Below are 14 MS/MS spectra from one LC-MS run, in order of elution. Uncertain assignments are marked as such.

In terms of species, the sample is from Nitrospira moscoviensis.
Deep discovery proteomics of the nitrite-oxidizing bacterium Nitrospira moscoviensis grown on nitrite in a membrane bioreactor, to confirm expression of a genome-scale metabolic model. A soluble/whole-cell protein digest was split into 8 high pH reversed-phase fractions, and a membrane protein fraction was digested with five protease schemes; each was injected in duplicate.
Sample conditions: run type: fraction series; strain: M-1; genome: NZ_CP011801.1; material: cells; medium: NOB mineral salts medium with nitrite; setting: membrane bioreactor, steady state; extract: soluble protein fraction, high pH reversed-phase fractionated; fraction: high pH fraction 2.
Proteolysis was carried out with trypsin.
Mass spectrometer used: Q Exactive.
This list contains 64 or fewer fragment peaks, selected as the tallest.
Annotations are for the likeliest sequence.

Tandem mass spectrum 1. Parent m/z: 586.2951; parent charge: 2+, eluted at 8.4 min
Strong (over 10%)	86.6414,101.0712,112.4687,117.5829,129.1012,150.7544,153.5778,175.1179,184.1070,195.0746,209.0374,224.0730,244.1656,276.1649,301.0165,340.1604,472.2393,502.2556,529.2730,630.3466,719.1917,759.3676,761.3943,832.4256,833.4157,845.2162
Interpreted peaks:
- 175.1179: y(1)
- 276.1649: y(2)
- 502.2556: y(4)
- 630.3466: y(5)
- 761.3943: y(6)
- 832.4256: y(7)
- 529.2730: y(9)(2+)
- 340.1604: b(3)
- 472.2393: y(8)-17(2+)
- 195.0746: b(2)-17
- 184.1070: a(2)
- 101.0712: immonium Q
Assignment: NPQAMKPETR, probability 99%
Theoretical neutral mass: 1170.5815 Da; Explained intensity: 61%; Order taken from the database: P2-Q3, P7-E8

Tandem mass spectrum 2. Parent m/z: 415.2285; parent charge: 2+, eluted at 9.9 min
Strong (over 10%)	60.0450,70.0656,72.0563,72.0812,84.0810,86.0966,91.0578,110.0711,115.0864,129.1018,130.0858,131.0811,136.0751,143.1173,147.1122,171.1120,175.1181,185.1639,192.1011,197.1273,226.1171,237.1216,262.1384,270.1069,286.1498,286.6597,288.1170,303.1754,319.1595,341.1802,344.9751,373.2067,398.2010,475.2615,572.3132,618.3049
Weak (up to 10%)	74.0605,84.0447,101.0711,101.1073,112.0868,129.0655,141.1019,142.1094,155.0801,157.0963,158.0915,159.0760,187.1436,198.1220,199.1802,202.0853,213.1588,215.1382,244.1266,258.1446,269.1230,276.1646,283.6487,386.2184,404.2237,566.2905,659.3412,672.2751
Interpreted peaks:
- 175.1181: y(1)
- 276.1646: y(2)
- 404.2237: y(3)
- 475.2615: y(4)
- 572.3132: y(5)
- 286.6597: y(5)(2+)
- 659.3412: y(6)
- 171.1120: b(2)
- 258.1446: b(3)
- 158.0915: y(1)-17
- 143.1173: a(2)
- 398.2010: int. PAQT
- 60.0450: immonium S
- 70.0656: immonium P
- 74.0605: immonium T
- 84.0447: immonium Q-17
- 86.0966: immonium L/I
- 101.0711: immonium Q
- 112.0868: immonium R-17
Assignment: GLSPAQTR, probability 99%
Theoretical neutral mass: 828.4454 Da; Explained intensity: 34%; Order taken from the database: G1-L2

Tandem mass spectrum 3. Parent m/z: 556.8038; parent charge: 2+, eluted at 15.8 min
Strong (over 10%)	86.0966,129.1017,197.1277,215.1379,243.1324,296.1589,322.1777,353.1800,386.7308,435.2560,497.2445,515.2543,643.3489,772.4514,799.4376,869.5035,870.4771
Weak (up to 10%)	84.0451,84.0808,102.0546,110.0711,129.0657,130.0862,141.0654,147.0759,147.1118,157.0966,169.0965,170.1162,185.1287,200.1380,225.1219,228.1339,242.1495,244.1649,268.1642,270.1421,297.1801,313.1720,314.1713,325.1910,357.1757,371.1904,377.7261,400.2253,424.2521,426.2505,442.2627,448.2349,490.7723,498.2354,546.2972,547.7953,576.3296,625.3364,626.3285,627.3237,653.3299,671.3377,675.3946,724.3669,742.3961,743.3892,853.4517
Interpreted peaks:
- 147.1118: y(1)
- 546.2972: y(5)
- 643.3489: y(6)
- 322.1777: y(6)(2+)
- 799.4376: y(8)
- 400.2253: y(8)(2+)
- 870.4771: y(9)
- 243.1324: b(2)
- 314.1713: b(3)
- 371.1904: b(4)
- 129.1017: y(1)-18
- 130.0862: y(1)-17
- 625.3364: y(6)-18
- 626.3285: y(6)-17
- 313.1720: y(6)-18(2+)
- 853.4517: y(9)-17
- 225.1219: b(2)-18
- 296.1589: b(3)-18
- 353.1800: b(4)-18
- 102.0546: a(1)
- 215.1379: a(2)
- 547.7953: parent-18(2+)
- 129.0657: int. AG
- 157.0966: int. GV
- 169.0965: int. PA
- 185.1287: int. LA
- 197.1277: int. VP
- 228.1339: int. AGV
- 242.1495: int. LAG
- 268.1642: int. VPA
- 497.2445: int. PARGD
- 84.0451: immonium E-18
- 84.0808: immonium K-17
- 86.0966: immonium L/I
Assignment: ELAGVPARGDK, probability 99%
Theoretical neutral mass: 1111.5986 Da; Explained intensity: 75%; Order taken from the database: E1-L2, A7-D10
Looks chimeric with: IEPPVKEATK, charge 2, m/z 556.32; its peaks: y(4) 448.2349, y(5) 576.3296, y(7) 772.4514, y(8) 869.5035

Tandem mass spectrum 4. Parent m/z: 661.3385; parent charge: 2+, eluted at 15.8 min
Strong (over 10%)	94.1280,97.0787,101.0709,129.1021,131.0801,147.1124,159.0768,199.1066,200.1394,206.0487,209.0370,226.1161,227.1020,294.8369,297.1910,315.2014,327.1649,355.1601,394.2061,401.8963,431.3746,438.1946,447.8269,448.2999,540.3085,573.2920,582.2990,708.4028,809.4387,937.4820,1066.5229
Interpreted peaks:
- 147.1124: y(1)
- 315.2014: y(3)
- 540.3085: y(5)
- 708.4028: y(7)
- 809.4387: y(8)
- 582.2990: y(11)(2+)
- 159.0768: b(2)
- 129.1021: y(1)-18
- 200.1394: y(2)-18
- 297.1910: y(3)-18
- 573.2920: y(11)-18(2+)
- 131.0801: a(2)
- 199.1066: int. TP
- 226.1161: int. PQ
- 227.1020: int. PE
- 327.1649: int. QTP
- 355.1601: int. PEQ
- 394.2061: int. PAPQ
- 101.0709: immonium Q
Assignment: SAPEQTPAPQPAK, probability 99%
Theoretical neutral mass: 1320.6674 Da; Explained intensity: 77%; Order taken from the database: S1-A2, P3-Q5, P7-A8, P9-Q10, P11-A12

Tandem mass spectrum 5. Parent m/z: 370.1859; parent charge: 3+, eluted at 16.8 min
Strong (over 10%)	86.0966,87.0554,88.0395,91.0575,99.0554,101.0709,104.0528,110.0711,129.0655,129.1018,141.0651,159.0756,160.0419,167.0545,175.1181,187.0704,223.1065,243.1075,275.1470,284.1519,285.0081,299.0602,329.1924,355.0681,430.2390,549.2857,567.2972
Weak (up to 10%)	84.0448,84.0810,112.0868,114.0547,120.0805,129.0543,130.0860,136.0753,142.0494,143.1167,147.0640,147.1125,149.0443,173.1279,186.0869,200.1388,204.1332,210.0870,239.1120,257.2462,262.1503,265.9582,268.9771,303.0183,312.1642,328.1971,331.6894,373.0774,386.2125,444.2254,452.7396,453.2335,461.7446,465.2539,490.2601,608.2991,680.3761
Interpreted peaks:
- 175.1181: y(1)
- 329.1924: y(3)
- 430.2390: y(4)
- 567.2972: y(5)
- 284.1519: y(5)(2+)
- 680.3761: y(6)
- 461.7446: y(9)(2+)
- 187.0704: b(2)
- 312.1642: y(3)-17
- 549.2857: y(5)-18
- 275.1470: y(5)-18(2+)
- 331.6894: y(6)-18(2+)
- 452.7396: y(9)-18(2+)
- 453.2335: y(9)-17(2+)
- 88.0395: a(1)
- 159.0756: a(2)
- 101.0709: int. AG-28
- 129.0655: int. AG
- 186.0869: int. AN
- 239.1120: int. HT
- 243.1075: int. GAN
- 86.0966: immonium L/I
- 87.0554: immonium N
- 110.0711: immonium H
- 112.0868: immonium R-17
Assignment: DAGANLHTPGR, probability 99%
Theoretical neutral mass: 1107.5421 Da; Explained intensity: 51%; Order taken from the database: D1-A2, G3-N5, P9-G10

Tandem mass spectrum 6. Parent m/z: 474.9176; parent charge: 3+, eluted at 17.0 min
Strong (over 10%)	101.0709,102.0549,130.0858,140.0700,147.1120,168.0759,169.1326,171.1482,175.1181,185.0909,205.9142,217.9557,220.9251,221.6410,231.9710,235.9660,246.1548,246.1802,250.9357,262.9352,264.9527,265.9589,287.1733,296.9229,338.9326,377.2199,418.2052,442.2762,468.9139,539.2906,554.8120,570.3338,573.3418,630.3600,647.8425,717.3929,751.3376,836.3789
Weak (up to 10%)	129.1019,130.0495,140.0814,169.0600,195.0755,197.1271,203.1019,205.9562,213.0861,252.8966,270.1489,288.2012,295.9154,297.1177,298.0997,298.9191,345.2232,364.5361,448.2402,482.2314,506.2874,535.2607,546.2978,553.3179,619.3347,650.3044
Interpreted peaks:
- 175.1181: y(1)
- 246.1548: y(2)
- 345.2232: y(3)
- 442.2762: y(4)
- 221.6410: y(4)(2+)
- 570.3338: y(5)
- 506.2874: y(9)(2+)
- 554.8120: y(10)(2+)
- 619.3347: y(11)(2+)
- 647.8425: y(12)(2+)
- 448.2402: y(8)-17(2+)
- 546.2978: y(10)-17(2+)
- 168.0759: b(2)-18
- 169.0600: b(2)-17
- 297.1177: b(3)-18
- 298.0997: b(3)-17
- 836.3789: b(8)-17
- 418.2052: b(8)-18(2+)
- 482.2314: b(9)-18(2+)
- 101.0709: a(1)
- 468.9139: parent-18(3+)
- 539.2906: int. PVRAD
- 102.0549: immonium E
Assignment: QGEPVRADQPVAR, probability 99%
Theoretical neutral mass: 1421.7375 Da; Explained intensity: 35%; Order taken from the database: V5-D8
Looks chimeric with: ETSGPVMVK, charge 2, m/z 474.25; its peaks: y(1) 147.1120, y(2) 246.1802, y(3) 377.2199, y(5) 573.3418, y(6) 630.3600, y(7) 717.3929

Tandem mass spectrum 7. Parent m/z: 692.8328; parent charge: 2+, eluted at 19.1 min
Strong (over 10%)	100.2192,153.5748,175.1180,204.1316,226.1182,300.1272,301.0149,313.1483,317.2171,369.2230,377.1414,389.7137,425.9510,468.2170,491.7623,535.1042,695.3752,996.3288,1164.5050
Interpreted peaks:
- 175.1180: y(1)
- 369.2230: y(3)
- 695.3752: y(6)
- 491.7623: y(8)(2+)
Assignment: ASEDMRPQTPPR, probability 90%
Theoretical neutral mass: 1383.6565 Da; Explained intensity: 36%; Order taken from the database: A1-D4, M5-R6, P7-T9

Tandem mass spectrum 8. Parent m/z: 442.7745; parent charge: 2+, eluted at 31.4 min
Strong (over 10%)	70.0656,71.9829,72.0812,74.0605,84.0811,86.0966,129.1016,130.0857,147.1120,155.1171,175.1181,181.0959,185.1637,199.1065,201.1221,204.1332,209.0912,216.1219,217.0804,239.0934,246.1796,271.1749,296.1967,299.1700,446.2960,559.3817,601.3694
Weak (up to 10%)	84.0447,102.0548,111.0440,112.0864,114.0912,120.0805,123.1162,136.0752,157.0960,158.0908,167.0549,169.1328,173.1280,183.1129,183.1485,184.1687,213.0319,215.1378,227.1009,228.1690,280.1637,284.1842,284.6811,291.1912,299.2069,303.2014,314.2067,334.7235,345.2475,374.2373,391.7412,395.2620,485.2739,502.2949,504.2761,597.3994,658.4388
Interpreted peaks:
- 147.1120: y(1)
- 246.1796: y(2)
- 345.2475: y(3)
- 446.2960: y(4)
- 559.3817: y(5)
- 658.4388: y(6)
- 227.1009: b(2)
- 129.1016: y(1)-18
- 130.0857: y(1)-17
- 228.1690: y(2)-18
- 215.1378: y(4)-17(2+)
- 209.0912: b(2)-18
- 102.0548: a(1)
- 199.1065: a(2)
- 173.1280: int. TV-28
- 183.1129: int. TV-18
- 201.1221: int. TV
- 296.1967: int. VIT-18
- 314.2067: int. VIT
- 70.0656: immonium P
- 72.0812: immonium V
- 74.0605: immonium T
- 84.0447: immonium E-18
- 84.0811: immonium K-17
- 86.0966: immonium L/I
Assignment: EPVITVVK, probability 99%
Theoretical neutral mass: 883.5379 Da; Explained intensity: 57%; Order taken from the database: E1-P2

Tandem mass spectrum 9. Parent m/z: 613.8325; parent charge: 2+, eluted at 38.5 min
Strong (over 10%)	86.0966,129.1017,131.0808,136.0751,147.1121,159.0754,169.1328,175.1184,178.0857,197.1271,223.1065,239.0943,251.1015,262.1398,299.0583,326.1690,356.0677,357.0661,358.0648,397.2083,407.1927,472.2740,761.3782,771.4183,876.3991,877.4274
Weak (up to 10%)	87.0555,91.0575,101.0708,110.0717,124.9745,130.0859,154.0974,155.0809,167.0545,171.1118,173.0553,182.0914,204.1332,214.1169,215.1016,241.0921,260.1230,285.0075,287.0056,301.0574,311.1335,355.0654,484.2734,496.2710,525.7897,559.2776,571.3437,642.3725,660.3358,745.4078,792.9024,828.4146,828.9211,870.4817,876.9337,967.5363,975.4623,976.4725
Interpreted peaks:
- 147.1121: y(1)
- 262.1398: y(2)
- 472.2740: y(4)
- 571.3437: y(5)
- 642.3725: y(6)
- 771.4183: y(7)
- 870.4817: y(8)
- 967.5363: y(9)
- 484.2734: y(9)(2+)
- 159.0754: b(2)
- 260.1230: b(3)
- 129.1017: y(1)-18
- 130.0859: y(1)-17
- 525.7897: y(10)-18(2+)
- 131.0808: a(2)
- 326.1690: int. PVE
- 397.2083: int. PVEA
- 496.2710: int. PVEAV
- 86.0966: immonium L/I
Assignment: SATPVEAVPLDK, probability 99%
Theoretical neutral mass: 1225.6554 Da; Explained intensity: 31%; Order taken from the database: S1-A2, P9-L10

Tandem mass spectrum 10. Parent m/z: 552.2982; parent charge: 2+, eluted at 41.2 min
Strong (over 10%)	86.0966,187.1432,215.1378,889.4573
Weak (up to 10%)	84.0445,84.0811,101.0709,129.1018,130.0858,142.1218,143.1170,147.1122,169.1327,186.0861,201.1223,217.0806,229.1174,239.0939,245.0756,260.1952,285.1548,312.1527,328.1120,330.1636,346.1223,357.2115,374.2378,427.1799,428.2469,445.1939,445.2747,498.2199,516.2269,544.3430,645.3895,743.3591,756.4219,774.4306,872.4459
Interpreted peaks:
- 147.1122: y(1)
- 260.1952: y(2)
- 374.2378: y(3)
- 445.2747: y(4)
- 544.3430: y(5)
- 645.3895: y(6)
- 774.4306: y(7)
- 889.4573: y(8)
- 215.1378: b(2)
- 330.1636: b(3)
- 129.1018: y(1)-18
- 130.0858: y(1)-17
- 357.2115: y(3)-17
- 428.2469: y(4)-17
- 756.4219: y(7)-18
- 312.1527: b(3)-18
- 187.1432: a(2)
- 186.0861: int. AN
- 201.1223: int. TV
- 217.0806: int. DE-28
- 229.1174: int. ID
- 245.0756: int. DE
- 285.1548: int. VAN
- 328.1120: int. DET-18
- 346.1223: int. DET
- 445.1939: int. DETV
- 84.0445: immonium E-18
- 84.0811: immonium K-17
- 86.0966: immonium L/I
Assignment: TIDETVANLK, probability 99%
Theoretical neutral mass: 1102.5870 Da; Explained intensity: 87%; Order taken from the database: T1-I2

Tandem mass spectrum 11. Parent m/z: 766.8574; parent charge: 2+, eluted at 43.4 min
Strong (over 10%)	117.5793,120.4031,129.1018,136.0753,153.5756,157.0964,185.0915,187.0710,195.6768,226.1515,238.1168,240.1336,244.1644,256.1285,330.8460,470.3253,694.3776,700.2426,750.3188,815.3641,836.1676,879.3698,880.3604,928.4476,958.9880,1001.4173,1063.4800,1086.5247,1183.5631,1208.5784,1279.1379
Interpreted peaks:
- 244.1644: y(2)
- 750.3188: y(6)
- 879.3698: y(7)
- 1063.4800: y(9)
- 187.0710: b(2)
- 129.1018: y(1)-18
- 226.1515: y(2)-18
- 1086.5247: y(10)-64
- 238.1168: int. PSA-18
- 256.1285: int. PSA
Assignment: EGVPSAIEEM[Oxidation]TEPK, probability 90%
Theoretical neutral mass: 1531.7076 Da; Explained intensity: 44%; Order taken from the database: E1-G2, V3-S5, A6-I7, E9-E12, P13-K14

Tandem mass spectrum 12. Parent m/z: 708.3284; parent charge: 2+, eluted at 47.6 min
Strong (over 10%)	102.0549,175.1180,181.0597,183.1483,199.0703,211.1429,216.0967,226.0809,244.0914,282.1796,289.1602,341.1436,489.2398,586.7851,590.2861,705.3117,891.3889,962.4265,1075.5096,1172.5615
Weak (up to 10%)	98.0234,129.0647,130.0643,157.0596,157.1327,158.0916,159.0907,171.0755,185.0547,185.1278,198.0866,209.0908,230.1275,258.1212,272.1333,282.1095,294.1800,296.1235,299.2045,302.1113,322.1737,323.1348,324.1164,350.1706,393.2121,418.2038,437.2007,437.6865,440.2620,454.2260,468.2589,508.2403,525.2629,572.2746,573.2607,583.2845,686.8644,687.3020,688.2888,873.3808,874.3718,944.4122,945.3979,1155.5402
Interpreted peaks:
- 175.1180: y(1)
- 289.1602: y(2)
- 418.2038: y(3)
- 489.2398: y(4)
- 590.2861: y(5)
- 705.3117: y(6)
- 891.3889: y(7)
- 962.4265: y(8)
- 1075.5096: y(9)
- 1172.5615: y(10)
- 586.7851: y(10)(2+)
- 244.0914: b(2)
- 341.1436: b(3)
- 454.2260: b(4)
- 525.2629: b(5)
- 158.0916: y(1)-17
- 272.1333: y(2)-17
- 572.2746: y(5)-18
- 573.2607: y(5)-17
- 687.3020: y(6)-18
- 688.2888: y(6)-17
- 873.3808: y(7)-18
- 874.3718: y(7)-17
- 437.6865: y(7)-17(2+)
- 944.4122: y(8)-18
- 945.3979: y(8)-17
- 1155.5402: y(10)-17
- 226.0809: b(2)-18
- 323.1348: b(3)-18
- 324.1164: b(3)-17
- 437.2007: b(4)-17
- 508.2403: b(5)-17
- 216.0967: a(2)
- 157.1327: int. LA-28
- 183.1483: int. PL-28
- 185.1278: int. LA
- 211.1429: int. PL
- 230.1275: int. AW-28
- 258.1212: int. AW
- 282.1796: int. PLA
- 302.1113: int. WD
- 468.2589: int. PLAW
- 583.2845: int. PLAWD
- 102.0549: immonium E
- 159.0907: immonium W
Assignment: NEPLAWDTAENR, probability 99%
Theoretical neutral mass: 1414.6477 Da; Explained intensity: 90%; Order taken from the database: N1-E2

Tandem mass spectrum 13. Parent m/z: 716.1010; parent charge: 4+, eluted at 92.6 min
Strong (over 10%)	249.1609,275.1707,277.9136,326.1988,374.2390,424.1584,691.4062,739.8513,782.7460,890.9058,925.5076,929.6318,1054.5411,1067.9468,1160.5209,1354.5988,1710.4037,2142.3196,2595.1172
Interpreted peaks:
- 275.1707: y(3)
- 374.2390: y(4)
- 691.4062: y(7)
- 925.5076: y(9)
- 424.1584: b(4)
- 739.8513: b(14)(2+)
Assignment: NDGHATINGLRVDDWNASSFGFLVGAK, probability 60%

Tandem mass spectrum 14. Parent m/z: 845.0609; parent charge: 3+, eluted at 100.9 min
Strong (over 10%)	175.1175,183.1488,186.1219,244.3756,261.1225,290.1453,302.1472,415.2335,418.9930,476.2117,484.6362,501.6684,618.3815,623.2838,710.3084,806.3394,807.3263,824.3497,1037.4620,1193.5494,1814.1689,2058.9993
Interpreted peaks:
- 175.1175: y(1)
- 290.1453: y(2)
- 476.2117: y(4)
- 623.2838: y(5)
- 710.3084: y(6)
- 824.3497: y(7)
- 1037.4620: y(9)
- 302.1472: b(3)
- 415.2335: b(4)
- 1193.5494: b(11)
- 806.3394: y(7)-18
- 807.3263: y(7)-17
- 261.1225: int. PY
Assignment: FGPISPYVNMSFGVNVNSFGEDR, probability 90%
Theoretical neutral mass: 2532.1744 Da; Explained intensity: 69%; Order taken from the database: F1-P3, S5-S11, F12-V14, N15-V16, G20-E21